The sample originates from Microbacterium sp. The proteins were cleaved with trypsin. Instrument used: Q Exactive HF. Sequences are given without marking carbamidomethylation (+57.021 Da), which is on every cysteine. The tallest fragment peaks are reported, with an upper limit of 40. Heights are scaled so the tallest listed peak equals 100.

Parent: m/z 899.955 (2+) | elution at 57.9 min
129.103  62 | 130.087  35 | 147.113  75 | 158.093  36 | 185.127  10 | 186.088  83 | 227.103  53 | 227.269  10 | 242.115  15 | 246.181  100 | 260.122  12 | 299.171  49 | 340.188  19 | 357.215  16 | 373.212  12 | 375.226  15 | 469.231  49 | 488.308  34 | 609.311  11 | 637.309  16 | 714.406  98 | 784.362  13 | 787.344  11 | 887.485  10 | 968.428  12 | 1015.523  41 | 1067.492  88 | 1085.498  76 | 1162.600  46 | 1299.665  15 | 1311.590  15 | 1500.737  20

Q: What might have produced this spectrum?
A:
#1 NAISNHFDSVPELEVK - 0.99

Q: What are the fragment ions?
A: 129.103: y1-H2O; 130.087: y1-NH3; 147.113: y1; 158.093: a2; 185.127: AI internal; 186.088: b2; 227.103: PE internal; 246.181: y2; 299.171: b3; 340.188: PEL internal; 357.215: y3-H2O; 375.226: y3; 469.231: PELE internal; 488.308: y4; 609.311: a6; 637.309: b6; 714.406: y6; 784.362: b7; 968.428: b9-H2O; 1015.523: y9; 1067.492: b10-H2O; 1085.498: b10; 1162.600: y10; 1299.665: y11; 1311.590: b12; 1500.737: y13